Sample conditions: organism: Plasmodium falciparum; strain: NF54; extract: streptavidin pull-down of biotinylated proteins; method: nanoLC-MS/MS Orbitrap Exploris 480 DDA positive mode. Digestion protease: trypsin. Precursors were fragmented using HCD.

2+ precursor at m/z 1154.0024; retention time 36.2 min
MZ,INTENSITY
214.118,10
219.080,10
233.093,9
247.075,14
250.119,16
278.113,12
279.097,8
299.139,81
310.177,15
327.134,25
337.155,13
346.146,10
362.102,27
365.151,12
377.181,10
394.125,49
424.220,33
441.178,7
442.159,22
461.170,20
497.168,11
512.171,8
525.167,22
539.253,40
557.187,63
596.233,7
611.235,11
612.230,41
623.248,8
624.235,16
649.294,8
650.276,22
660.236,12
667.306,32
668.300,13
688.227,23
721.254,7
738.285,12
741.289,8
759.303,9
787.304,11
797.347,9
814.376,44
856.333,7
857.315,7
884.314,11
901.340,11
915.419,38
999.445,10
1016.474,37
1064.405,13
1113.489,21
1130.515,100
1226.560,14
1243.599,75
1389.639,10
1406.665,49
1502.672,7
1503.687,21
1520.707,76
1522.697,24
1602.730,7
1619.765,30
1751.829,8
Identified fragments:
- 310.177: y2
- 424.220: y3
- 539.253: y4
- 667.306: y5
- 814.376: y6
- 915.419: y7
- 1016.474: y8
- 1130.515: y9
- 1243.599: y10
- 1406.665: y11
- 1520.707: y12
- 1619.765: y13
- 327.134: b2
- 442.159: b3
- 557.187: b4
- 688.227: b5
- 787.304: b6
- 901.340: b7
- 1064.405: b8
- 649.294: y5-H2O
- 650.276: y5-NH3
- 797.347: y6-NH3
- 999.445: y8-NH3
- 1113.489: y9-NH3
- 1226.560: y10-NH3
- 1389.639: y11-NH3
- 1503.687: y12-NH3
- 1602.730: y13-NH3
- 884.314: b7-NH3
- 299.139: a2
- 660.236: a5
- 759.303: a6
- 214.118: int(VN)
- 219.080: int(DM-CO)
- 247.075: int(DM)
- 250.119: int(NY-CO)
- 278.113: int(NY)
- 279.097: int(YD)
- 346.146: int(DMV)
- 362.102: int(DDM)
- 377.181: int(VNY)
- 394.125: int(YDD)
- 461.170: int(DDMV)
- 525.167: int(YDDM)
Peptide: YYDDMVNYINTTFQDNYK
Estimated confidence: 99%
Runners-up: -
Modified residues: none | Molecular formula: C104H143N23O35S | Calculated monoisotopic mass: 2305.9838 Da | Precursor error: +2.8 ppm | Explained intensity: 83% | Backbone bonds with an ion: 15 of 17 | Observed mass: 2305.990 Da